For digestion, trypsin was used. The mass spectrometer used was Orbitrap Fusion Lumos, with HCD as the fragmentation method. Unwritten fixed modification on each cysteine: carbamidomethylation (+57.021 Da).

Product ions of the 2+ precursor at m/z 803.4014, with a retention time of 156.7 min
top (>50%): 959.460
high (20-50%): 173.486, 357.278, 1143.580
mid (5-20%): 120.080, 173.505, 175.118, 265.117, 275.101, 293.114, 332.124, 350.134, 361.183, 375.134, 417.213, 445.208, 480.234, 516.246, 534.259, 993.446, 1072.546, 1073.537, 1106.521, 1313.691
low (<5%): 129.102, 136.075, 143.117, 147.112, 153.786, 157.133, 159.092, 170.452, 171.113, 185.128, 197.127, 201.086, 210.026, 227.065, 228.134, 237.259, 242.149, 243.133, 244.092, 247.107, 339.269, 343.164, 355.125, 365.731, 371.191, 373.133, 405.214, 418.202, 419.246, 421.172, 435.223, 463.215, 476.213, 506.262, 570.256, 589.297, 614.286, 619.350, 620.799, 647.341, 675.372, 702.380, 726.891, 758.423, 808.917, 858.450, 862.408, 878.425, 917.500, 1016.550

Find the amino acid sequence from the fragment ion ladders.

Taking the precursor at m/z 803.4014 with its charge of 2+, we get a neutral mass of 1604.788 Da.

We read the y series from the C-terminus, starting from water plus a proton (19.018):
y1 175.118: +156.100 = R
y 361.183: +186.065 = possibly W, or A + D, or E + G
y 476.213: +115.030 = D
y 589.297: +113.084 = L/I
y 702.380: +113.083 = L/I
y 862.408: +160.028 = C(+57.02)
y 959.460: +97.052 = P
y 1072.546: +113.086 = L/I
y 1143.580: +71.034 = A
y 1313.691: +170.111 = possibly A + V, or G + L/I
Difference between MH+ and the last y ion: 292.10 = possibly E + Y

b series, reading in from the N-terminus, initial value a proton (1.007):
b2 293.114: +292.107 = possibly E + Y
b3 350.134: +57.020 = G
b4 463.215: +113.081 = L/I
b5 534.259: +71.044 = A
b6 647.341: +113.082 = L/I

Sequence with mass gaps: [gap 292.107]GLALPCLLD[gap 186.065]R. L is written for L/I.

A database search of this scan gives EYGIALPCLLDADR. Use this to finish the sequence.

- EY: calculated 292.106, observed 292.107
- AD: calculated 186.064, observed 186.065
Whole peptide: calculated 1604.787 Da, measured 1604.788.

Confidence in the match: 99%
Fragment ions:
136.075: Imm-Y
143.117: GI-CO internal
157.133: IA-CO internal
171.113: GI internal
175.118: y1
185.128: IA internal
242.149: GIA internal
265.117: a2
275.101: b2-H2O
293.114: b2
332.124: b3-H2O
350.134: b3
361.183: y3
405.214: YGIA internal
435.223: a4
445.208: b4-H2O
463.215: b4
476.213: y4
480.234: y8++
506.262: a5
516.246: b5-H2O
534.259: b5
589.297: y5
647.341: b6
702.380: y6
862.408: y7
959.460: y8
1072.546: y9
1143.580: y10
1313.691: y12